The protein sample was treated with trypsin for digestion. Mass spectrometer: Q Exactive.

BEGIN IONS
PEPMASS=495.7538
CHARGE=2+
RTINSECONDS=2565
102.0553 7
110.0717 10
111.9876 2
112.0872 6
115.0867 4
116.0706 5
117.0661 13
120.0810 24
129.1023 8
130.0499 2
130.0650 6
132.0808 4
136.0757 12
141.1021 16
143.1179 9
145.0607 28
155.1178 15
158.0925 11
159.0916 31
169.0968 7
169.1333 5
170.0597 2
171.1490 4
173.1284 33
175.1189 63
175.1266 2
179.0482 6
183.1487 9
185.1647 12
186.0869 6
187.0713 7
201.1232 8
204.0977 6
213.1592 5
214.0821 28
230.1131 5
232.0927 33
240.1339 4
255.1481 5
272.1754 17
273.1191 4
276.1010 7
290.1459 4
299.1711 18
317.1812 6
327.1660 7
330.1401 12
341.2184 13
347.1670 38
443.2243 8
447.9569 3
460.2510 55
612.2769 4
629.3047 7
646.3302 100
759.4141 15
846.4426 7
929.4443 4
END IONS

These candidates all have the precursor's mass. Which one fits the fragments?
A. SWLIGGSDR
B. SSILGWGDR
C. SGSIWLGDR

SGSIWLGDR, choice C. Count of matched b and y ions: 2 for A, 3 for B and 9 for C.

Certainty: 0.99
Assigned peaks: 175.12 [y1] | 290.15 [y2] | 347.17 [y3] | 460.25 [y4] | 646.33 [y5] | 759.41 [y6] | 846.44 [y7] | 145.06 [b2] | 232.09 [b3] | 158.09 [y1-17] | 273.12 [y2-17] | 330.14 [y3-17] | 443.22 [y4-17] | 629.30 [y5-17] | 214.08 [b3-18] | 327.17 [b4-18] | 117.07 [a2] | 204.10 [a3] | 173.13 [int. SI-28] | 201.12 [int. SI] | 112.09 [R-17 immonium] | 159.09 [W immonium]